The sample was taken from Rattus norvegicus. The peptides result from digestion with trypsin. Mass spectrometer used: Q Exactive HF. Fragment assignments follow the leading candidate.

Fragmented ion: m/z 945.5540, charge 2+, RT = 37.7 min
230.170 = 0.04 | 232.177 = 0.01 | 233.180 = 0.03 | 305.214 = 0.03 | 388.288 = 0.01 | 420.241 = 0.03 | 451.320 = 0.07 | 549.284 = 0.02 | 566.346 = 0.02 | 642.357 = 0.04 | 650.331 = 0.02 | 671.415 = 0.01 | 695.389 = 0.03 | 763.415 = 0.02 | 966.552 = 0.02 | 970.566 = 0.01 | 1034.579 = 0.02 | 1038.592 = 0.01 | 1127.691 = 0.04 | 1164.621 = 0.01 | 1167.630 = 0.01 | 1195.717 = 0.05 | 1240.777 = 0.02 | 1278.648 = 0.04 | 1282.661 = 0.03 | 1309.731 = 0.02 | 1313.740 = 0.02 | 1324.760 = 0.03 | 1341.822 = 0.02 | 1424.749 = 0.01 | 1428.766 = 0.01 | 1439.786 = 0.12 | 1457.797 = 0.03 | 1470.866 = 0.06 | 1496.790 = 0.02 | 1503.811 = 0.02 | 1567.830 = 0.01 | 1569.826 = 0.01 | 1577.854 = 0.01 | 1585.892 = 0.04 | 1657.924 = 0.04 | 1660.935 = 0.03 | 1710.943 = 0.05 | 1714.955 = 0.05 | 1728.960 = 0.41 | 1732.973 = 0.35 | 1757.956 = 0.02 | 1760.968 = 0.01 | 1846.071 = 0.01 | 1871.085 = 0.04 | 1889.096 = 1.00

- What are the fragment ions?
  451.320	y1+ +K[TMTpro]
566.346	y2+ +D
695.389	y3+ +E
1127.691	y4+ +K[TMTpro]
1240.777	y5+ +L
1341.822	y6+ +T
671.415	y6++
1470.866	y7+ +E
420.241	b1+ +[TMTpro]-D
549.284	b2+ +E
650.331	b3+ +T
763.415	b4+ +L
1195.717	b5+ +K[TMTpro]
1324.760	b6+ +E
1439.786	b7+ +D
305.214	whole tag

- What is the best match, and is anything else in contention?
  [TMTpro]-DETLK[TMTpro]EDK[TMTpro]
Estimated probability: 99%

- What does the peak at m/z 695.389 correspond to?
  What appears at m/z 695.389 is y3+, namely the last 3 residues (EDK), charge 1+.

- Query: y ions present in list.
  y1, y2, y3, y4, y5, y6 and y7.

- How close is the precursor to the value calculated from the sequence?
  From the calculated m/z, 945.5536, an error of +0.4 ppm follows.

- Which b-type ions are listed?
  b1, b2, b3, b4, b5, b6 and b7.